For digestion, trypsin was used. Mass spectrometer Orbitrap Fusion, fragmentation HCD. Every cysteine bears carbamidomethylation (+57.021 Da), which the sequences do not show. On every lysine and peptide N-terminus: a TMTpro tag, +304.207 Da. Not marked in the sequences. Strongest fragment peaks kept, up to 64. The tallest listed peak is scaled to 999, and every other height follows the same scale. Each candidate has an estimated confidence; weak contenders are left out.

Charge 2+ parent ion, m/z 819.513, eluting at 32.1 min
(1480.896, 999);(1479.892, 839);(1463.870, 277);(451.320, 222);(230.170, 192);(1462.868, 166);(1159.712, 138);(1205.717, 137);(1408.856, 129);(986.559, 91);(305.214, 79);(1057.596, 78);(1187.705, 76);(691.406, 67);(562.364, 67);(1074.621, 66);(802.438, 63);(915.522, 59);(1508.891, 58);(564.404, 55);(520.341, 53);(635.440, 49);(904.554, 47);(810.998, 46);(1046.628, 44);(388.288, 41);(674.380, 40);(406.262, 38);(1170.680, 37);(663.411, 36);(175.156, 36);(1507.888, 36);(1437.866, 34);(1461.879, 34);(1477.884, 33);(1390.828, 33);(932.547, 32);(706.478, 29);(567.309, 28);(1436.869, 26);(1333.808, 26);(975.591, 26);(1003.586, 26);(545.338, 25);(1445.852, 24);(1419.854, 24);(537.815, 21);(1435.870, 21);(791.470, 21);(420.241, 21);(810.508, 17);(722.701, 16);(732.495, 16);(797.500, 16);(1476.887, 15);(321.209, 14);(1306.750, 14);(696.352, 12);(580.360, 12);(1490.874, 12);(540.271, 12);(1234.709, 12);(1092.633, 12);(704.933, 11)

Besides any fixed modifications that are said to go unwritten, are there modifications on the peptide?
The answer is no.

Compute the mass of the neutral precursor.
The m/z less the proton mass (1.00728), all multiplied by 2, is 1637.011 Da.

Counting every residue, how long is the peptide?
It contains 9 residues.

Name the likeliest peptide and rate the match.
#1 TREQLAALK (near certain, 99%)

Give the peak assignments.
305.214 = tag ion; 406.262 = b1; 451.320 = y1; 537.815 = b7²⁺; 545.338 = b2-NH3; 562.364 = b2; 564.404 = y2; 635.440 = y3; 663.411 = a3; 674.380 = b3-NH3; 691.406 = b3; 706.478 = y4; 802.438 = b4-NH3; 810.508 = precursor-H2O²⁺; 810.998 = precursor-NH3²⁺; 904.554 = a5; 915.522 = b5-NH3; 932.547 = b5; 975.591 = a6; 986.559 = b6-NH3; 1003.586 = b6; 1046.628 = a7; 1057.596 = b7-NH3; 1074.621 = b7; 1159.712 = a8; 1170.680 = b8-NH3; 1187.705 = b8

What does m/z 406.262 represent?
Peak at m/z 406.262, assigned b1: the first residue (T), charge 1+.

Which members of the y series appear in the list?
y1, y2, y3 and y4.

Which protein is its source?
ATPase inhibitor, mitochondrial (Atp5if1, Q03344), residues 63 to 71.